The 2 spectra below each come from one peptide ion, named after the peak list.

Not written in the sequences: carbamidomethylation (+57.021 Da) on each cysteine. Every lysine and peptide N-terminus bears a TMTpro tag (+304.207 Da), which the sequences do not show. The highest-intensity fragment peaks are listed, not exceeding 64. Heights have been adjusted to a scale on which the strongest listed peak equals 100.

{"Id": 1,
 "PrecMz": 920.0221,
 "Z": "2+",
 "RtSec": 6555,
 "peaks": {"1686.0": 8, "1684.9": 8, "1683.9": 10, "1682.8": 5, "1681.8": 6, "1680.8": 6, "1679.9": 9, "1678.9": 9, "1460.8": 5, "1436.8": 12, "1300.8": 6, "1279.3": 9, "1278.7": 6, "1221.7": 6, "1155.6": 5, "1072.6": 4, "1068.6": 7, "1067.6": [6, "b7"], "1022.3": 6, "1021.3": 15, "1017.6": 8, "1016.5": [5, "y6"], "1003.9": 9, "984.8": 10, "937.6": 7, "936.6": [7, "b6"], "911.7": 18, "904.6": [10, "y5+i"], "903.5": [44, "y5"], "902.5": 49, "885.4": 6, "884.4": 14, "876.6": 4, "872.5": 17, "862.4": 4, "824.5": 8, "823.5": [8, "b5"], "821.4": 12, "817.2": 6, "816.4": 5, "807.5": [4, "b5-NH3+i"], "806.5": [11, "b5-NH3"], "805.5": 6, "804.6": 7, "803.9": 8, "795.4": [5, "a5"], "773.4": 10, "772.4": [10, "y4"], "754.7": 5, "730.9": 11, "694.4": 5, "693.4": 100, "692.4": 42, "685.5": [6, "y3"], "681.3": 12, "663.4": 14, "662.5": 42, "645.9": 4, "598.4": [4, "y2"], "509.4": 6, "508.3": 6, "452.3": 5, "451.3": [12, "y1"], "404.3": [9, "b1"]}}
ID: VNTGFLMSSFK
Confidence: 0.99
Bonds covered: 7 of 10
Source protein: Arpin (Arpin, A6JC74)
Species: Rattus norvegicus

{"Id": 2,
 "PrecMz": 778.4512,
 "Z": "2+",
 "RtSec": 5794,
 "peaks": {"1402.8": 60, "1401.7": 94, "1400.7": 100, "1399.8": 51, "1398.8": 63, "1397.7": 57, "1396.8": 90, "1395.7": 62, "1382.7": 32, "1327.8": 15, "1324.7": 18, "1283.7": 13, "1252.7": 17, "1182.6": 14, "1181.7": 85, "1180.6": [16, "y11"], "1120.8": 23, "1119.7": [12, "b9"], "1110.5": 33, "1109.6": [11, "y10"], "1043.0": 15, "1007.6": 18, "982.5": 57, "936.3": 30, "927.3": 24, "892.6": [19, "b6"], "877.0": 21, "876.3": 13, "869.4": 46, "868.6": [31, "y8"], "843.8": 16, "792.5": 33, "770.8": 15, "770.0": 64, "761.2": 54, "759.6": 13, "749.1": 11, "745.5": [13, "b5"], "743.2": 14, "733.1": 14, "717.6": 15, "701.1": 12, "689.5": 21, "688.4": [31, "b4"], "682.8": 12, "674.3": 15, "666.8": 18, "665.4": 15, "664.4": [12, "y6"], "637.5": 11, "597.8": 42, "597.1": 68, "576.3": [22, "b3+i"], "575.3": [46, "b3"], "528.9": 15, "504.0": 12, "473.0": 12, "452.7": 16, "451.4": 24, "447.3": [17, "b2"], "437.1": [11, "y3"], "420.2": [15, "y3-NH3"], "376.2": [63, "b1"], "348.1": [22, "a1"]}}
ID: AAQLGFGGIYVR
Confidence: 0.90
Bonds covered: 7 of 11

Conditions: Origin (species): Rattus norvegicus. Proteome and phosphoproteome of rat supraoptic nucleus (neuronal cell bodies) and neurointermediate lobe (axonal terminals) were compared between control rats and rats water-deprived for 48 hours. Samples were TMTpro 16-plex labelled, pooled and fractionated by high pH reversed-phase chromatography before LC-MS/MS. Sample conditions: strain: Sprague Dawley; material: supraoptic nucleus (neuronal cell bodies); group: treatments mixed within TMT plex: control and 48 h water deprivation; fraction: 12. enzyme=trypsin. Tandem mass spectra were obtained on Orbitrap Fusion Lumos by means of CID fragmentation. Low-resolution MS/MS; allow 0.5 m/z on fragment masses.